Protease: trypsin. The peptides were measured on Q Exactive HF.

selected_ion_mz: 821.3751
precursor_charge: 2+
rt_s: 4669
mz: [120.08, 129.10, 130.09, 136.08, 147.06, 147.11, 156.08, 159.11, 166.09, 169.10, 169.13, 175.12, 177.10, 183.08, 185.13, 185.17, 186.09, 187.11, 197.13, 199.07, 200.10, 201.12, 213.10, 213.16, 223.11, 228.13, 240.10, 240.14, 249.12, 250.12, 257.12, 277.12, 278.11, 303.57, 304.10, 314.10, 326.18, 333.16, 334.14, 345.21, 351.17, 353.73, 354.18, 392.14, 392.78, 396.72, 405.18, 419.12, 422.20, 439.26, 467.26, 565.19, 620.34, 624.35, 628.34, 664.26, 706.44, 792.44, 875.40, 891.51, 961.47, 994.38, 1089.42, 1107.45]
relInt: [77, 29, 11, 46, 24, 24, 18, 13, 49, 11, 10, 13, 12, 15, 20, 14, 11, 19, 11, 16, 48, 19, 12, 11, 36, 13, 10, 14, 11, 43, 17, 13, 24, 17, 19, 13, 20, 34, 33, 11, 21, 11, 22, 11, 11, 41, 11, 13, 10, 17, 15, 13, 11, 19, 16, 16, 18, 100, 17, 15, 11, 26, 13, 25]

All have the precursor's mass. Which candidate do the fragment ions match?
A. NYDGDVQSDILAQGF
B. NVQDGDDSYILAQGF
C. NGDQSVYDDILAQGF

NYDGDVQSDILAQGF, option A. Matched b and y ion counts: 9 for A, 6 for B and 6 for C.

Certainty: very strong, 99%
Ions assigned: {"120.08": "imm F", "136.08": "imm Y", "166.09": "y1", "223.11": "y2", "250.12": "a2", "257.12": "internal-AQG", "278.11": "b2", "333.16": "y3-H2O", "334.14": "y3-NH3", "351.17": "y3", "405.18": "y4-NH3", "422.20": "y4", "565.19": "b5", "664.26": "b6", "961.47": "y9-NH3", "994.38": "b9", "1107.45": "b10"}